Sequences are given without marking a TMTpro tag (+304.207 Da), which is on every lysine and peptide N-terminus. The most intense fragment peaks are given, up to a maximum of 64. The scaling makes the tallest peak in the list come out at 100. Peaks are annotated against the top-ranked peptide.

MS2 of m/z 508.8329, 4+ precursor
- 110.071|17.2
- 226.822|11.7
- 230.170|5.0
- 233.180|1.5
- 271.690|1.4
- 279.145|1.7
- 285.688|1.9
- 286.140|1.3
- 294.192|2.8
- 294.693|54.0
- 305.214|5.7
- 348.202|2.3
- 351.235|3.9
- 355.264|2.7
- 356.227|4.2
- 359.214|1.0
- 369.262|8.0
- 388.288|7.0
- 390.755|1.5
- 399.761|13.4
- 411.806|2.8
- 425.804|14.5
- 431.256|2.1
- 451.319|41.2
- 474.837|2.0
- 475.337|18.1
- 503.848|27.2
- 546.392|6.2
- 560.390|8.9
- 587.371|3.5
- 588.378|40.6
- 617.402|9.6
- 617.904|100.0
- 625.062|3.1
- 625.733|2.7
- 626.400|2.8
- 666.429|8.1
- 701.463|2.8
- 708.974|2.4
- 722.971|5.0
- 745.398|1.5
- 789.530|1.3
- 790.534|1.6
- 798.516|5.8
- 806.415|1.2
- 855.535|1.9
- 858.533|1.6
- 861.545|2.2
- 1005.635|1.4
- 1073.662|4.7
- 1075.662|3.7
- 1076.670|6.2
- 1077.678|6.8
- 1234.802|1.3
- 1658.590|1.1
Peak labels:
* 451.319 = y1 +K
* 588.378 = y2 +H
* 294.693 = y2 2+
* 701.463 = y3 +I
* 351.235 = y3 2+
* 798.516 = y4 +P
* 399.761 = y4 2+
* 369.262 = b1 2+ +K
* 425.804 = b2 2+ +L
* 475.337 = b3 2+ +V
* 503.848 = b4 2+ +G
* 560.390 = b5 2+ +L
* 1234.802 = b6 +D
* 617.904 = b6 2+
* 666.429 = b7 2+ +P
* 722.971 = b8 2+ +I
* 286.140 = int(GLD)
* 348.202 = int(PIH)
* 110.071 = Imm-H
* 305.214 = intact tag
Shortlist:
  KLVGLDPIHK 99%
Modified residues: only the fixed ones
Formula: C76[13C]21H165N17[15N]6O22
Calculated mass: 2031.3026 Da
Matched intensity: 77%
Cleavages seen: 9 of 9
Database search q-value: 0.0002
Residues whose order the peaks leave open: none

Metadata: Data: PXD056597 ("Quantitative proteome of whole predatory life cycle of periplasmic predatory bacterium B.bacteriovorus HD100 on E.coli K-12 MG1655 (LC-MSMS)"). Sample species: Bdellovibrio bacteriovorus HD100. Conditions of this sample: strain: HD100 and K-12 MG1655; material: cell pellet; genotype: wild type; medium: Ca/HEPES buffer. Proteolysis: trypsin. Acquired on Orbitrap Fusion Lumos.